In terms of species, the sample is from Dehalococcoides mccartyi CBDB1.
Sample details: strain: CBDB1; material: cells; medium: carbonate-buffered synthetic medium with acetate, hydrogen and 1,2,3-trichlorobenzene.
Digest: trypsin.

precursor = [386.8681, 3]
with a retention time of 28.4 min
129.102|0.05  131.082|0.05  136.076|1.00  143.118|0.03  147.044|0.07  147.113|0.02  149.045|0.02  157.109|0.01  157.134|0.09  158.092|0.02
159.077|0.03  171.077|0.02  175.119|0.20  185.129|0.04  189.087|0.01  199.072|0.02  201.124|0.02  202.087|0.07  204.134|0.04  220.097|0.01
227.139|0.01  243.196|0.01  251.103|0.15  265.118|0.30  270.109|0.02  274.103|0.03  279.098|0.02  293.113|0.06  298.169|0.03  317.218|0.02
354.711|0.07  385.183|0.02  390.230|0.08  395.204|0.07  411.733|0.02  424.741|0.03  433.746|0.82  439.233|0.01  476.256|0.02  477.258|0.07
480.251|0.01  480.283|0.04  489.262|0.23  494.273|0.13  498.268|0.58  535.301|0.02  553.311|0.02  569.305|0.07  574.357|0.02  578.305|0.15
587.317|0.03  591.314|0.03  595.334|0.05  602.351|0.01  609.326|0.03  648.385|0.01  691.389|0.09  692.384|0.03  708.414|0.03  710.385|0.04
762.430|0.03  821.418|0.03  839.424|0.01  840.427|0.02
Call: YESALTYRR (confidence 99%)
Modified residues: none; Chemical formula: C51H79N15O16; Matched intensity: 75%; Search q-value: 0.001; Protein: DUF1015 domain-containing protein (cbdbA578, A0A916KM30); Taxon: Dehalococcoides mccartyi; Order taken from the database: T6-R8
Identified fragments: 175.119 -> y1; 595.334 -> y4; 298.169 -> y4^2; 708.414 -> y5; 354.711 -> y5^2; 390.230 -> y6^2; 433.746 -> y7^2; 498.268 -> y8^2; 293.113 -> b2; 157.109 -> y1-H2O; 158.092 -> y1-NH3; 477.258 -> y3-NH3; 578.305 -> y4-NH3; 691.389 -> y5-NH3; 762.430 -> y6-NH3; 424.741 -> y7-H2O^2; 489.262 -> y8-H2O^2; 265.118 -> a2; 131.082 -> internal-SA-CO; 157.134 -> internal-AL-CO; 159.077 -> internal-SA; 185.129 -> internal-AL; 136.076 -> immonium Y